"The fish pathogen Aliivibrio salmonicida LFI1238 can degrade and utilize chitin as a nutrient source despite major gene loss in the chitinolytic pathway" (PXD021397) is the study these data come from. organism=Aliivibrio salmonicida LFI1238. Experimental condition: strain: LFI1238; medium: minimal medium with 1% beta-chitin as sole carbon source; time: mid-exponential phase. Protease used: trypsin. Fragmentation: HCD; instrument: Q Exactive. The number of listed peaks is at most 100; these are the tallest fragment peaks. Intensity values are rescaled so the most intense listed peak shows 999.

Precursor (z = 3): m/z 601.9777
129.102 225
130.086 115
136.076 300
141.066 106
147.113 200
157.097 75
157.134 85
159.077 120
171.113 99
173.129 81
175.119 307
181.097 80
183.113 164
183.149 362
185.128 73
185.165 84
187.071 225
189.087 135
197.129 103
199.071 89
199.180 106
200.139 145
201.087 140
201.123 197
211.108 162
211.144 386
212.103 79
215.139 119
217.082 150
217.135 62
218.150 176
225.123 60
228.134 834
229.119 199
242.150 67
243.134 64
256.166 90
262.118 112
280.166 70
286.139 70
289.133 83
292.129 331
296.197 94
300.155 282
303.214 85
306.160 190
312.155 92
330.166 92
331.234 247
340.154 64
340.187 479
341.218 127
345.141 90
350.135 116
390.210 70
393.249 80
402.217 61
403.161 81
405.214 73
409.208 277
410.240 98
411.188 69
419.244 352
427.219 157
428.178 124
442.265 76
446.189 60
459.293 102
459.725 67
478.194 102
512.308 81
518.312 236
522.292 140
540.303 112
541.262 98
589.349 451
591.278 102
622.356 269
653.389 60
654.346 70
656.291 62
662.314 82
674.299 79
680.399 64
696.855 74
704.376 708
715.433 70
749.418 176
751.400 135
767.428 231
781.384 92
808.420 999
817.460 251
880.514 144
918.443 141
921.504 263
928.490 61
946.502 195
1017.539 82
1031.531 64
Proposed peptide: SEQTIDLAELDAVLMR
Estimated probability: 99%
Mods: none
Formula: C76H130N20O28S
Precursor error: +1.6 ppm
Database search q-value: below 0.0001
Protein match: Glutathione synthetase (gshB, B6EMV4)
Marked peaks:
| m/z | ion |
|---|---|
| 175.119 | y1 |
| 189.087 | a2 |
| 199.071 | b2-H2O |
| 217.082 | b2 |
| 286.139 | internal DAV |
| 289.133 | y2-NH3 |
| 300.155 | internal DLA |
| 306.160 | y2 |
| 312.155 | internal TID-H2O |
| 330.166 | internal TID |
| 345.141 | b3 |
| 402.217 | y3-NH3 |
| 419.244 | y3 |
| 428.178 | b4-H2O |
| 446.189 | b4 |
| 518.312 | y4 |
| 541.262 | b5-H2O |
| 589.349 | y5 |
| 656.291 | b6-H2O |
| 674.299 | b6 |
| 704.376 | y6 |
| 817.460 | y7 |
| 928.490 | y8-H2O |
| 946.502 | y8 |
| 1017.539 | y9 |
Probable second peptide in the scan: LNIPLESLIGEYQLAK, 3+, precursor 601.01. Ions: y1 147.113, y2 218.150, b2 228.134, y3 331.234, b3 341.218, y4 459.293, y5 622.356, b6 680.399, y6 751.400, b7 767.428, y7 808.420, b8 880.514, y8 921.504